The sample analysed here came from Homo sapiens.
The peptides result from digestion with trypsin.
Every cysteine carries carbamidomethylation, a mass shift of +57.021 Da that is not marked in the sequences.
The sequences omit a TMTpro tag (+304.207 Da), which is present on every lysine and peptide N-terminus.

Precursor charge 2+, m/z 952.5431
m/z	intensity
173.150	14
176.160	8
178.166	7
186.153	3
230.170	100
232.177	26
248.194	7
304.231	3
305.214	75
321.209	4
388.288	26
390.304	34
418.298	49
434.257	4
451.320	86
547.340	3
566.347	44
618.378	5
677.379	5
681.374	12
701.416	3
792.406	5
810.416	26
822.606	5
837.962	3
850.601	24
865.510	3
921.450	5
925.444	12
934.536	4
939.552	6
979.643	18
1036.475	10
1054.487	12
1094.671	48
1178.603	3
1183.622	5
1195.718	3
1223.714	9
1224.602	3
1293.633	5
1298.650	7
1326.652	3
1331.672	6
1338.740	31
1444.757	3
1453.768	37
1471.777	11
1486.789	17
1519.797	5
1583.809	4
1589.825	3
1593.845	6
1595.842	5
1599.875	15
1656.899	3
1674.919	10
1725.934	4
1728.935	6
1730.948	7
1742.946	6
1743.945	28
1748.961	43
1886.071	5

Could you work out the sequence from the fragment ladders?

Charge 2+ and m/z 952.5431 put the neutral mass of the precursor at 1903.072 Da.

Starting from water plus a proton (19.018), the y series reads from the C-terminus:
y1 451.320: +432.302 = K(+304.21)
y2 566.347: +115.027 = D
y3 681.374: +115.027 = D
y4 810.416: +129.042 = E
y5 925.444: +115.028 = D
y6 1054.487: +129.043 = E
y7 1486.789: +432.302 = K(+304.21)
How far from the last y ion to MH+? 417.29 = L/I with the terminal +304.21

b series (read from the N-terminus; start 1.007, a proton):
b1 418.298: +417.291 = L/I with the terminal +304.21
b2 850.601: +432.303 = K(+304.21)
b3 979.643: +129.042 = E
b4 1094.671: +115.028 = D
b5 1223.714: +129.043 = E
b6 1338.740: +115.026 = D
b7 1453.768: +115.028 = D
From: last b ion; to: whole peptide (MH+ - H2O); difference: 432.30 = K(+304.21)

The assignment is IKEDEDDK, and calculation gives its mass as 1903.072 Da. Note that the steps do not separate L from I.

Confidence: firm
Fragment assignments:
mz,ion
451.32,y1
305.21,intact tag
418.30,b1
1094.67,b4
566.35,y2
1453.77,b7
390.30,a1
1338.74,b6
810.42,y4
850.60,b2
979.64,b3
1486.79,y7
1054.49,y6
925.44,y5
681.37,y3
1036.48,y6-H2O
1223.71,b5
677.38,internal KED
792.41,y4-H2O
822.61,a2
1195.72,a5